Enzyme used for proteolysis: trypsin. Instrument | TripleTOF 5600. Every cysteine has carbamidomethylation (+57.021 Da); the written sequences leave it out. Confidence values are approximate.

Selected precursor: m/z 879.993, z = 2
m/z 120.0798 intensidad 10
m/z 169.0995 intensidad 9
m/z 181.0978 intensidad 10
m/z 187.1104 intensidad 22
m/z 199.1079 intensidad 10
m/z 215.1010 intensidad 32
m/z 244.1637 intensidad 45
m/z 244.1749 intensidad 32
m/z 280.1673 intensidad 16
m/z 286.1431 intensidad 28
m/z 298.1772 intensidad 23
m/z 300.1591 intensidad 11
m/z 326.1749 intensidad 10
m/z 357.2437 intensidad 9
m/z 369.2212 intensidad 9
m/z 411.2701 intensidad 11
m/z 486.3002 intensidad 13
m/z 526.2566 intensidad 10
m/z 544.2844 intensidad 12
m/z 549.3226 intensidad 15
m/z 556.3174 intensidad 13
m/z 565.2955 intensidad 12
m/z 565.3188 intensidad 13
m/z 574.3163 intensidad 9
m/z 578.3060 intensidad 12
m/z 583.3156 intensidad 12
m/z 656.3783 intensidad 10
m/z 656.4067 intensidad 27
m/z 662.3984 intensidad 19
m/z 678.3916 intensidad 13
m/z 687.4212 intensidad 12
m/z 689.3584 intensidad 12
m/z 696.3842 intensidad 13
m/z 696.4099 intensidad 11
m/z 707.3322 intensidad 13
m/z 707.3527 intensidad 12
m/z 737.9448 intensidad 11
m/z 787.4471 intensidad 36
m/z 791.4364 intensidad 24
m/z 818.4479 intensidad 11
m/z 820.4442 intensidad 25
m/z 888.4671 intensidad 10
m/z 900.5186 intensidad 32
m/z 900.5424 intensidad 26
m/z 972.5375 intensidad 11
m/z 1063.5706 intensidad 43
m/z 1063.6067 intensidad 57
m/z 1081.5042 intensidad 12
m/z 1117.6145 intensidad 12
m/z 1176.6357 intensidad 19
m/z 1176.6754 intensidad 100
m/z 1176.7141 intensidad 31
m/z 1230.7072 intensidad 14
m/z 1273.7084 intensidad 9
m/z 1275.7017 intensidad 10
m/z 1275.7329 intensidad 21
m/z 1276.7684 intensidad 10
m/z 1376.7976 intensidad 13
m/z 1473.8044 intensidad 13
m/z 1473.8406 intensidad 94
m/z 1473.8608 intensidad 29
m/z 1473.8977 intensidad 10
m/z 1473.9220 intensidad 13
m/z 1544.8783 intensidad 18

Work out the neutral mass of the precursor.
1757.971 Da, i.e. (m/z − 1.00728) × 2.

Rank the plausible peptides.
{"DVAPTVLYIMGLEIPK": 0.99}

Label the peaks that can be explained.
181.0978 (internal-PT-H2O) | 187.1104 (a2) | 199.1079 (internal-PT) | 215.1010 (b2) | 244.1637 (y2) | 280.1673 (internal-PTV-H2O) | 286.1431 (b3) | 298.1772 (internal-PTV) | 357.2437 (y3) | 486.3002 (y4) | 565.2955 (b6-H2O) | 583.3156 (b6) | 656.4067 (y6) | 678.3916 (b7-H2O) | 696.3842 (b7) | 787.4471 (y7) | 900.5186 (y8) | 972.5375 (b9) | 1063.5706 (y9) | 1176.6754 (y10) | 1273.7084 (b12) | 1275.7329 (y11) | 1376.7976 (y12) | 1473.8406 (y13) | 1544.8783 (y14)

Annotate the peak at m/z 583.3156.
The peak at m/z 583.3156 belongs to b6, i.e. the first 6 residues (DVAPTV), charge 1+.

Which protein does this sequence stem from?
2,3-bisphosphoglycerate-independent phosphoglycerate mutase (A0AAF5D9Y5), residues 2599 to 2614; the same sequence is also encoded elsewhere (other genes: 1).

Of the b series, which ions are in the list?
b2, b3, b6, b7, b9 and b12.

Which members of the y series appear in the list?
y2, y3, y4, y6, y7, y8, y9, y10, y11, y12, y13 and y14.